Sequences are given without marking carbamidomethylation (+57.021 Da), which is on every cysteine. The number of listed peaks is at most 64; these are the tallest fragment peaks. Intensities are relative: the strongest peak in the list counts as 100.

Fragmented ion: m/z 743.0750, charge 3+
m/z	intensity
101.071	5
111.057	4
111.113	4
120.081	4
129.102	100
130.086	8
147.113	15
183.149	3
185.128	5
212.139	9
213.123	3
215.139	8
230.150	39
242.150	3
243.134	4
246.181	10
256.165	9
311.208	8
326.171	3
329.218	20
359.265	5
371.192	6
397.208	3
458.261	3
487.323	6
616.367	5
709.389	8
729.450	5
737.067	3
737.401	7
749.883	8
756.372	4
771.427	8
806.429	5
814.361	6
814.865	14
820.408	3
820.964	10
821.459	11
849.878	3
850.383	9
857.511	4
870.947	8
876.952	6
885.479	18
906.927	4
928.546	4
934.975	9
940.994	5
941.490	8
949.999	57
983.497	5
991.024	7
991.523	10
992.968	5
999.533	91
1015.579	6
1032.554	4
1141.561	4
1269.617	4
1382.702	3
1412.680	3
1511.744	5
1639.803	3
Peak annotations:
y(1) +K: 147.113
y(2) +V: 246.181
y(3) +L: 359.265
y(4) +Q: 487.323
y(5) +E: 616.367
y(6) +L: 729.450
y(7) +Q: 857.511
y(8) +A: 928.546
y(9) +S: 1015.579
y(13)++: 771.427
y(14)++ +V: 820.964
y(15)++ +E: 885.479
y(16)++ +E: 949.999
y(17)++ +V: 999.533
y(18)+++ +K: 709.389
b(2) +TK: 230.150
b(3) +V: 329.218
b(4) +E: 458.261
b(13)++: 749.883
b(14)++ +L: 806.429
b(15)++ +E: 870.947
b(16)++ +Q: 934.975
b(17)++ +L: 991.523
y(1)-H2O: 129.102
y(1)-NH3: 130.086
y(16)-H2O++: 940.994
y(16)-NH3++: 941.490
y(17)-NH3++: 991.024
b(2)-H2O: 212.139
b(2)-NH3: 213.123
b(3)-H2O: 311.208
prec-H2O+++: 737.067
prec-NH3+++: 737.401
internal-LE-CO: 215.139
internal-QL: 242.150
internal-LE: 243.134
internal-QLE: 371.192
imm. Q: 101.071
y(14)++ iso1: 821.459
Call: TKVEEVNRQQSAQLEQLVK, high, 99%
Formula: C94H163N29O33; Cleavages seen: 15 of 18; Taxon: Homo sapiens; Neutral mass: 2226.203 Da; Order not fixed by the main ion series: N7-Q10

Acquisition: The sample was obtained from Homo sapiens. The sample: material: right atrium biopsy; clinical group: mitral valve regurgitation; fraction: 10. Cleaved with trypsin. The peptide ions were fragmented by HCD; the mass spectrometer was Q Exactive.